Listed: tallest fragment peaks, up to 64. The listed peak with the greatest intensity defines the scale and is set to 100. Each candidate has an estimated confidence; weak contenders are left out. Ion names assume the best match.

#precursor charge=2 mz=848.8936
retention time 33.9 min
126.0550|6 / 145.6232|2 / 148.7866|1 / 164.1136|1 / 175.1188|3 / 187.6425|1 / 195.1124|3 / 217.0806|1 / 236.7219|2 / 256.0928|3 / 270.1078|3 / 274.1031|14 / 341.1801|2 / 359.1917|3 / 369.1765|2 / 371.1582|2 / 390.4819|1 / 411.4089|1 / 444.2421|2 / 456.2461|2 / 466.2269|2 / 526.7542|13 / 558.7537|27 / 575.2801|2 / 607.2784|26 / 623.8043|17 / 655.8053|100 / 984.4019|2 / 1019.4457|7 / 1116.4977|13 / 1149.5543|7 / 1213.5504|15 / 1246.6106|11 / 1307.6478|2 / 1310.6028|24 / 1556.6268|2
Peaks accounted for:
175.1188  y1 +R
1019.4457  y9
1116.4977  y10 +P
558.7537  y10^2
1213.5504  y11 +P
607.2784  y11^2
1310.6028  y12 +P
655.8053  y12^2
274.1031  b3 +GDT
526.7542  y10-CH4SO^2
1149.5543  y11-CH4SO
575.2801  y11-CH4SO^2
1246.6106  y12-CH4SO
623.8043  y12-CH4SO^2
256.0928  b3-H2O
369.1765  b4-H2O
466.2269  b5-H2O
195.1124  internal PP
217.0806  internal DT
Candidate: GDTLPPPPETPM[Oxidation]SADR [fairly high, 90%]
Modifications: oxidation on M12 | Calculated mass: 1695.7774 Da | Intensity explained: 89% | Bonds covered: 6 of 15 | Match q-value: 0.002 | From protein: Photosynthetic apparatus regulatory protein RegA (Pden_2781, A1B5S1) | Measured neutral mass: 1695.773 Da

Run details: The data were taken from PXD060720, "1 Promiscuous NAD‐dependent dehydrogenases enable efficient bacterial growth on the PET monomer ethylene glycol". The biological source of the sample is Paracoccus denitrificans SD1. Protein cleavage by trypsin. Recorded with HCD fragmentation (instrument: Orbitrap Exploris 480).